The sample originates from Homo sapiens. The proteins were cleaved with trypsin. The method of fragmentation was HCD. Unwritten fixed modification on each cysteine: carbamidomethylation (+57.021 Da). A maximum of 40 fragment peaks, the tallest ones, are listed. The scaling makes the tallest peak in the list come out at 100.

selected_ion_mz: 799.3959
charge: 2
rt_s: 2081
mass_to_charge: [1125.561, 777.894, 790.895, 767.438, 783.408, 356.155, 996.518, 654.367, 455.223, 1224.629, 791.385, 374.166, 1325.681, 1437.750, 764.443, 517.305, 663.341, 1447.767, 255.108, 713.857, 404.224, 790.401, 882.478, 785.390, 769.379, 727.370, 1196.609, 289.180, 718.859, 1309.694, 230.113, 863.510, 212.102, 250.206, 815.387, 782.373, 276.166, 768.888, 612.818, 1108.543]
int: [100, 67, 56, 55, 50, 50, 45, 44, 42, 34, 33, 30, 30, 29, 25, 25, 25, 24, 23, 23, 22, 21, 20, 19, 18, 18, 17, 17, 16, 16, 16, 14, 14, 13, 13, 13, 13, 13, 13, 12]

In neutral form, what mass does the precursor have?
First m/z − 1.00728, then × 2: 1596.777 Da.

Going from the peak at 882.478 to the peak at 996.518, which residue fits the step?
Here the gap is 114.040, a match for asparagine (N) with its residue mass of 114.043.

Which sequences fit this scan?
(+43.01)-TQTVENVEHLQTR, very high, 99%

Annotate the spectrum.
276.166: y(2); 404.224: y(3); 517.305: y(4); 654.367: y(5); 783.408: y(6); 882.478: y(7); 996.518: y(8); 1125.561: y(9); 1224.629: y(10); 612.818: y(10)++; 1325.681: y(11); 663.341: y(11)++; 727.370: y(12)++; 374.166: b(3); 815.387: b(7); 1108.543: y(9)-NH3; 718.859: y(12)-NH3++; 255.108: b(2)-H2O; 356.155: b(3)-H2O; 455.223: b(4)-H2O; 212.102: internal QT-H2O; 230.113: internal QT

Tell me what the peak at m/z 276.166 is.
It is y(2) at m/z 276.166: the last 2 residues (TR), charge 1+.